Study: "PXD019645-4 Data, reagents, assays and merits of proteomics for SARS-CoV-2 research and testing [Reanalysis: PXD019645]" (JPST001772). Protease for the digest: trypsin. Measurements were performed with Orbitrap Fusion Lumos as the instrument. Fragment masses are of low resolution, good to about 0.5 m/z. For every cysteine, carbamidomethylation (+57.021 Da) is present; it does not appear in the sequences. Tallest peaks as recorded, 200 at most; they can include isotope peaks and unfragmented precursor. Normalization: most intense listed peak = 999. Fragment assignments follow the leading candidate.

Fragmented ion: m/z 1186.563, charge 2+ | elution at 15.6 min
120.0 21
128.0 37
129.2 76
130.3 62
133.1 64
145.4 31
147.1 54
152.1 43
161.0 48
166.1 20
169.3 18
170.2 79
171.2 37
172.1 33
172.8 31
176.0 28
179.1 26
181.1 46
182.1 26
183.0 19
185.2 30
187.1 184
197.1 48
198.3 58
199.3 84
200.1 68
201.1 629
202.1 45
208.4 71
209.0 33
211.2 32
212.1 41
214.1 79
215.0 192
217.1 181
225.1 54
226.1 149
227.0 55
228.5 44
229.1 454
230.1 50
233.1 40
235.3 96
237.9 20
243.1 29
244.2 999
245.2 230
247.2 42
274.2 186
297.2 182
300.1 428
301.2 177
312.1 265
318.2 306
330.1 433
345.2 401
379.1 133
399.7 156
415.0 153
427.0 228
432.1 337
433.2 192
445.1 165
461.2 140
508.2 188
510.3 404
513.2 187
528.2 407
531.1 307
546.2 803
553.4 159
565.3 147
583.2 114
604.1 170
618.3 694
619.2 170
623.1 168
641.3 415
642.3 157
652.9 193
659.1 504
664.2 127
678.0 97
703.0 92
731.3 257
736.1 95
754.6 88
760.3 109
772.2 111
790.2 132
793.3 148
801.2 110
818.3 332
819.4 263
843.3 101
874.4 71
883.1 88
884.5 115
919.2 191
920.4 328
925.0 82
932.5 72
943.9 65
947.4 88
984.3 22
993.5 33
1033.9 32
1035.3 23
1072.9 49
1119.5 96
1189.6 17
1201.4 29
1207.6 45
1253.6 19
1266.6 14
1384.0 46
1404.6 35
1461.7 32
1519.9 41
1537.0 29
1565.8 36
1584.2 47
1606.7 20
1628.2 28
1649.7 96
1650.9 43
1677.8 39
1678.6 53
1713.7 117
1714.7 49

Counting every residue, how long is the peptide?
Peptide length = 22 residues.

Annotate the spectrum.
147.1 = y1 +K; 244.2 = y2 +P; 345.2 = y3 +T; 432.1 = y4 +S; 531.1 = y5 +V; 618.3 = y6 +S; 731.3 = y7 +L; 818.3 = y8 +S; 1119.5 = y11 +SLT; 604.1 = y12++ +S; 1713.7 = y16; 229.1 = b2 +DL; 330.1 = b3 +T; 445.1 = b4 +D; 546.2 = b5 +T; 659.1 = b6 +L; 790.2 = b7 +M; 1253.6 = b11; 129.2 = y1-H2O; 226.1 = y2-H2O; 513.2 = y5-H2O; 1189.6 = y12-NH3; 1565.8 = y15-NH3; 211.2 = b2-H2O; 312.1 = b3-H2O; 427.0 = b4-H2O; 528.2 = b5-H2O; 641.3 = b6-H2O; 772.2 = b7-H2O; 201.1 = a2; 619.2 = y6 13C; 642.3 = b6-H2O 13C; 1714.7 = y16 13C

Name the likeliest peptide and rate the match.
DLTDTLMDNM[+15.9949]SSLTSLSVSTPK
Certainty: probable

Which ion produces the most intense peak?
m/z 244.2 is y2: the last 2 residues (PK), charge 1+.